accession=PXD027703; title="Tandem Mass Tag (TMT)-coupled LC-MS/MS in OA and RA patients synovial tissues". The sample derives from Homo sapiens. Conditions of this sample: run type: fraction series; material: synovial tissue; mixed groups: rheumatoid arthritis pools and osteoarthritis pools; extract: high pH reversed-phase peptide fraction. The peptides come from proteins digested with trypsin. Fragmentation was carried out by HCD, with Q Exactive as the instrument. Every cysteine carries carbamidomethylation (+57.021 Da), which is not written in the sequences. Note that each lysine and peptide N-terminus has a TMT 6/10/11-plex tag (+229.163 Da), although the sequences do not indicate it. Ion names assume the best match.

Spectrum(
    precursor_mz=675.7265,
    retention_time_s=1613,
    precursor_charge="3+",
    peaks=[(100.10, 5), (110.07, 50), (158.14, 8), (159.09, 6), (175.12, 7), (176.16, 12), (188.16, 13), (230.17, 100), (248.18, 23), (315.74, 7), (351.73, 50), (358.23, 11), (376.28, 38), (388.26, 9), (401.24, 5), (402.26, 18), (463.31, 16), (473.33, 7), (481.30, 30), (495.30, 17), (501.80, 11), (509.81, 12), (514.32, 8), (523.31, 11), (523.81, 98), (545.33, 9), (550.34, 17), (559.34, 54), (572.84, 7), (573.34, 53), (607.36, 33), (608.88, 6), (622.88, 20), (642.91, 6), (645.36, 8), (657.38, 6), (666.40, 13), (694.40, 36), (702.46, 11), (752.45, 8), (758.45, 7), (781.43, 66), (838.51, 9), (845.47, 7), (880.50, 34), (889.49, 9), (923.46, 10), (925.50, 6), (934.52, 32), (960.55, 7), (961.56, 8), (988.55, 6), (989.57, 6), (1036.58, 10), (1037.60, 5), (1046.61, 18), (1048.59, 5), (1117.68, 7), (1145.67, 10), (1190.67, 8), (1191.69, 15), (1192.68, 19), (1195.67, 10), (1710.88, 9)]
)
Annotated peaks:
y1: 376.28
y2: 463.31
y3: 550.34
y4: 607.36
y5: 694.40
y6: 781.43
y7: 880.50
y9: 1036.58
b2: 702.46
b2^2: 351.73
b3^2: 402.26
b4^2: 495.30
b5: 1046.61
b5^2: 523.81
b6: 1145.67
b6^2: 573.34
b7^2: 622.88
b8^2: 666.40
y8-H2O: 961.56
b8-H2O^2: 657.38
a6: 1117.68
imm. W: 159.09
cleaved tag: 230.17
Best candidate: KDTWGVVSSGSSK
Estimated probability: 99%
Modified residues: only the fixed ones
Elemental formula: C81[13C]12H152N19[15N]3O27
Theoretical neutral mass: 2024.1511 Da
Error: +3.2 ppm
Cleavages seen: 11 of 12
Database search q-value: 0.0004
Protein: Titin (TTN, Q8WZ42)
Location: 18575-18587
Species: Homo sapiens
Measured neutral mass: 2024.158 Da